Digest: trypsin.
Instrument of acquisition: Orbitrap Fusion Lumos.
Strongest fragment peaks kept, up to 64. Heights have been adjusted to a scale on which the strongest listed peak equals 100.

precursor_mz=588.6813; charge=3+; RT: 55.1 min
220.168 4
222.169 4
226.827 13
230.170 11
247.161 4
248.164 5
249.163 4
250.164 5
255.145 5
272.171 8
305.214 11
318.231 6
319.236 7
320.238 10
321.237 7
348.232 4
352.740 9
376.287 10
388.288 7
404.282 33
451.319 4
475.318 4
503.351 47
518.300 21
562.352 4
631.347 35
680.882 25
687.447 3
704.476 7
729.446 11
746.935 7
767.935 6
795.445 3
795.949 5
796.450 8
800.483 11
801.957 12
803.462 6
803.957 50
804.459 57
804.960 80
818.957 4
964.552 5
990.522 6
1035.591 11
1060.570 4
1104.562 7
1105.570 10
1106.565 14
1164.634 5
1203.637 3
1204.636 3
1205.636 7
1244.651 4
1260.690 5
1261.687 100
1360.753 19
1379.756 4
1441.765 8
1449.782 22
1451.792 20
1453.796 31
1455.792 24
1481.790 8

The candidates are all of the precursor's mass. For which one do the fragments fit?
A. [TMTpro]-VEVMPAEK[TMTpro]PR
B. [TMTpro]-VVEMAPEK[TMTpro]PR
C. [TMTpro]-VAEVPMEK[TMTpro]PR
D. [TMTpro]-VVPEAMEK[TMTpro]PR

D; [TMTpro]-VVPEAMEK[TMTpro]PR. The b and y ion matches total 8 for A, 11 for B, 11 for C and 17 for D.

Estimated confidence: 99%
Annotation:
- 255.145: y2-NH3
- 272.171: y2
- 305.214: whole tag
- 352.740: y3²⁺
- 376.287: a1
- 404.282: b1
- 503.351: b2
- 518.300: y6²⁺
- 562.352: int. EK[TMTpro]
- 631.347: y8²⁺
- 680.882: y9²⁺
- 687.447: y3-NH3
- 704.476: y3
- 729.446: b4
- 746.935: b8²⁺
- 800.483: b5
- 964.552: y5
- 990.522: int. PEAMEK[TMTpro]
- 1035.591: y6
- 1060.570: b7
- 1164.634: y7
- 1244.651: y8-NH3
- 1261.687: y8
- 1360.753: y9